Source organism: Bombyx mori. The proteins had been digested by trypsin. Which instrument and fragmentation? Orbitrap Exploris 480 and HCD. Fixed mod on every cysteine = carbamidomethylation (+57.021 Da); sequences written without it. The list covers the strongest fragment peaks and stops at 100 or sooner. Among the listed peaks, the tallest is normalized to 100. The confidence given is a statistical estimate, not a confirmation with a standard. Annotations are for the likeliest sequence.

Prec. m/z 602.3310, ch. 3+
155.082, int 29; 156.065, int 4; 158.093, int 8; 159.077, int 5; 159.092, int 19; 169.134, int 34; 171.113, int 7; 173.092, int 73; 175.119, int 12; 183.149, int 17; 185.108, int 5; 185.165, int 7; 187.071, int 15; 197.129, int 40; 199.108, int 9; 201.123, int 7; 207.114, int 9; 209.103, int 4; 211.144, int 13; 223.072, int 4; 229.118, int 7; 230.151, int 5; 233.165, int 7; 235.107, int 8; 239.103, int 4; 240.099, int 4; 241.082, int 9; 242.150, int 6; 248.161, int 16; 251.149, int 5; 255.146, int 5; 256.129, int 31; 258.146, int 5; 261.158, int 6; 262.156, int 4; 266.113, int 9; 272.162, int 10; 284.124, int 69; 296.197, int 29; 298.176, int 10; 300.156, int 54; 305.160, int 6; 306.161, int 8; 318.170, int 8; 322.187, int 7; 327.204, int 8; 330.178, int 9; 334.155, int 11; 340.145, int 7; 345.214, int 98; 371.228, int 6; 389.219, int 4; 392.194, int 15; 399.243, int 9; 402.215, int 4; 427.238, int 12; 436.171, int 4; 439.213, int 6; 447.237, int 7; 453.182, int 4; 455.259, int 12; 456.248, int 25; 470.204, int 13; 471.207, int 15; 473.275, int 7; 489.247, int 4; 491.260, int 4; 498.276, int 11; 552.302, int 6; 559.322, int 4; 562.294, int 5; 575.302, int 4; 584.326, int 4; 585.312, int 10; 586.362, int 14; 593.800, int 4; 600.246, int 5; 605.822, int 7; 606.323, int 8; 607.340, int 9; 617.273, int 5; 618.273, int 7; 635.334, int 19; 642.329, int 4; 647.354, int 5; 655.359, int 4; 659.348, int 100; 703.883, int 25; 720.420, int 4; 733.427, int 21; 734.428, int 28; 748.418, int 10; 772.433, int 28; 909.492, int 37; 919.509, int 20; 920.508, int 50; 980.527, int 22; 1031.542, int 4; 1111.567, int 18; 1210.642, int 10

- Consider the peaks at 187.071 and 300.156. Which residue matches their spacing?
  Gap: 113.085 | Match: leucine or isoleucine (L/I) | Residue mass: 113.084

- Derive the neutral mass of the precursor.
  Subtract 1.00728 from the m/z and multiply the result by 3: 1803.971 Da.

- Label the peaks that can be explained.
  * 158.093 = y1-NH3
* 159.077 = a2
* 175.119 = y1
* 187.071 = b2
* 272.162 = a3
* 296.197 = internal VPV
* 300.156 = b3
* 322.187 = internal AHL
* 330.178 = y7 2+
* 340.145 = internal MAH
* 427.238 = internal PVVM
* 439.213 = internal VMAH
* 491.260 = y5
* 498.276 = internal PVVMA
* 562.294 = y6
* 605.822 = y12 2+
* 606.323 = y12 2+ 13C
* 635.334 = internal PVVMAH
* 655.359 = y13 2+
* 659.348 = y7
* 703.883 = y14 2+
* 772.433 = y8
* 909.492 = y9
* 980.527 = y10
* 1111.567 = y11
* 1210.642 = y12

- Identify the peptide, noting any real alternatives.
  ADIVPVVMAHLPAGTSAR (confident)

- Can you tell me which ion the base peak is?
  The peak at m/z 659.348 is the ion y7, which here means the last 7 residues (PAGTSAR), charge 1+.

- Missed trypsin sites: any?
  The peptide contains none.

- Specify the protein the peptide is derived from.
  Egg-specific protein (693022, Q17219), residues 432 to 449.